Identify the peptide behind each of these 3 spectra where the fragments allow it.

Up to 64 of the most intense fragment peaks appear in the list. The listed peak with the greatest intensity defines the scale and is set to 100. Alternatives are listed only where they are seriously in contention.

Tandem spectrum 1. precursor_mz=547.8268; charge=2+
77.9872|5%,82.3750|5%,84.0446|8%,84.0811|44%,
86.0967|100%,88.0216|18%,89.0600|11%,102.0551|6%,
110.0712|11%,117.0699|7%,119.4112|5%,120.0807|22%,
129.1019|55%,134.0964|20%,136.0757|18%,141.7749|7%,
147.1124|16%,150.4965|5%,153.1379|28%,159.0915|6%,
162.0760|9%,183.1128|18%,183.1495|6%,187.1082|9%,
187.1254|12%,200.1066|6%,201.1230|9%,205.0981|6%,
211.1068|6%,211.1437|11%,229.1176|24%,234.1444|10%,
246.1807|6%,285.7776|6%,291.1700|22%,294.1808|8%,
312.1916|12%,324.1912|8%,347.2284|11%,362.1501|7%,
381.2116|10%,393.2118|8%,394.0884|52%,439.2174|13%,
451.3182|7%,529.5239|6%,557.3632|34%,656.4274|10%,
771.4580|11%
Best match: (-17.03)-QVLDVPLTVK - 99%
Mods: cyclisation to pyroglutamate on the N-terminus; Chemical formula: C51H87N11O15; Calculated monoisotopic mass: 1093.6383 Da
Fragment ions:
77.9872|5% = ?,82.3750|5% = ?,84.0446|8% = a1,84.0811|44% = K-NH3 immonium,
86.0967|100% = L/I immonium,88.0216|18% = ?,89.0600|11% = ?,102.0551|6% = ?,
110.0712|11% = ?,117.0699|7% = ?,119.4112|5% = ?,120.0807|22% = ?,
129.1019|55% = y1-H2O,134.0964|20% = ?,136.0757|18% = ?,141.7749|7% = ?,
147.1124|16% = y1,150.4965|5% = ?,153.1379|28% = ?,159.0915|6% = ?,
162.0760|9% = ?,183.1128|18% = a2,183.1495|6% = ?,187.1082|9% = ?,
187.1254|12% = ?,200.1066|6% = ?,201.1230|9% = ?,205.0981|6% = ?,
211.1068|6% = b2,211.1437|11% = ?,229.1176|24% = ?,234.1444|10% = ?,
246.1807|6% = y2,285.7776|6% = ?,291.1700|22% = ?,294.1808|8% = internal PLT-H2O,
312.1916|12% = internal PLT,324.1912|8% = b3,347.2284|11% = y3,362.1501|7% = ?,
381.2116|10% = ?,393.2118|8% = ?,394.0884|52% = ?,439.2174|13% = b4,
451.3182|7% = ?,529.5239|6% = ?,557.3632|34% = y5,656.4274|10% = y6,
771.4580|11% = y7

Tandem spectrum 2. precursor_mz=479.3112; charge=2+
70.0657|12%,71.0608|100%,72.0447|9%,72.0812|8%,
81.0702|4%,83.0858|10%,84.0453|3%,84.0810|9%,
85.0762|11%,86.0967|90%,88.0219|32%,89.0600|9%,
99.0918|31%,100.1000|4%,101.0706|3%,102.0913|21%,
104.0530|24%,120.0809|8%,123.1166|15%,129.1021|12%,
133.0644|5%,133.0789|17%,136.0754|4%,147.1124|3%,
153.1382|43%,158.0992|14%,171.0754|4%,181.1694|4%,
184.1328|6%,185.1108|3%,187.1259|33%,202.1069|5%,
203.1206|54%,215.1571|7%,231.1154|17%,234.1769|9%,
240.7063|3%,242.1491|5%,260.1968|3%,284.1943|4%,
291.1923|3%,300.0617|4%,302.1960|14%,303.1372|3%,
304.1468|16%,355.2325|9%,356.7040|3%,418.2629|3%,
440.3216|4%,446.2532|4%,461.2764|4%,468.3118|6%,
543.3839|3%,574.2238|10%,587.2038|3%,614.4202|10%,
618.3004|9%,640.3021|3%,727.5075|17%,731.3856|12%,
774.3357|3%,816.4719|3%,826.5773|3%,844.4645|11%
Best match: MVLAAVLLK - 99%
Mods: none; Chemical formula: C45H84N10O10S; Calculated monoisotopic mass: 956.6093 Da
Fragment ions:
70.0657|12% = ?,71.0608|100% = ?,72.0447|9% = ?,72.0812|8% = V immonium,
81.0702|4% = ?,83.0858|10% = ?,84.0453|3% = ?,84.0810|9% = K-NH3 immonium,
85.0762|11% = ?,86.0967|90% = L/I immonium,88.0219|32% = ?,89.0600|9% = ?,
99.0918|31% = ?,100.1000|4% = ?,101.0706|3% = ?,102.0913|21% = ?,
104.0530|24% = M immonium,120.0809|8% = ?,123.1166|15% = ?,129.1021|12% = y1-H2O,
133.0644|5% = ?,133.0789|17% = ?,136.0754|4% = ?,147.1124|3% = y1,
153.1382|43% = ?,158.0992|14% = ?,171.0754|4% = ?,181.1694|4% = ?,
184.1328|6% = ?,185.1108|3% = ?,187.1259|33% = ?,202.1069|5% = ?,
203.1206|54% = a2,215.1571|7% = ?,231.1154|17% = b2,234.1769|9% = ?,
240.7063|3% = ?,242.1491|5% = internal AAV,260.1968|3% = y2,284.1943|4% = internal VLA,
291.1923|3% = ?,300.0617|4% = ?,302.1960|14% = ?,303.1372|3% = ?,
304.1468|16% = ?,355.2325|9% = internal VLAA,356.7040|3% = ?,418.2629|3% = ?,
440.3216|4% = ?,446.2532|4% = ?,461.2764|4% = ?,468.3118|6% = ?,
543.3839|3% = y5,574.2238|10% = ?,587.2038|3% = ?,614.4202|10% = y6,
618.3004|9% = ?,640.3021|3% = ?,727.5075|17% = y7,731.3856|12% = ?,
774.3357|3% = ?,816.4719|3% = ?,826.5773|3% = y8,844.4645|11% = ?

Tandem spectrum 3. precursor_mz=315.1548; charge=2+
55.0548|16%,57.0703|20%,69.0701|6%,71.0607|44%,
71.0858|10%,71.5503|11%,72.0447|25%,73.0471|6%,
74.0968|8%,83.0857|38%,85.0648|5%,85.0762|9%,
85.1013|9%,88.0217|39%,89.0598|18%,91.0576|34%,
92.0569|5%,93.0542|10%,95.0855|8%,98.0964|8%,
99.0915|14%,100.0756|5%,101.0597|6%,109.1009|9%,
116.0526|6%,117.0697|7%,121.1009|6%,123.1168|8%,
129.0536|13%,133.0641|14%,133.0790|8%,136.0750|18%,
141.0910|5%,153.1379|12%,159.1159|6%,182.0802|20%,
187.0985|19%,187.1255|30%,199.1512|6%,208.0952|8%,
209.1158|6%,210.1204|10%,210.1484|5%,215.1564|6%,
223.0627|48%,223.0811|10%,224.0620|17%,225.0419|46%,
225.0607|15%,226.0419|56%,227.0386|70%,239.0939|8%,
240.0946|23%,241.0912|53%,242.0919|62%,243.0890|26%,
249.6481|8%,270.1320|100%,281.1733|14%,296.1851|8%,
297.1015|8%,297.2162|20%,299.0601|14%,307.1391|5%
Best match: none found

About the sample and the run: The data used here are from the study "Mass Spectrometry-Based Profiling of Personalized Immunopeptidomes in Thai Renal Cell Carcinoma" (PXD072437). Biological source: Homo sapiens. Digestion protocol: none (no protease). MS/MS acquired on Q Exactive HF.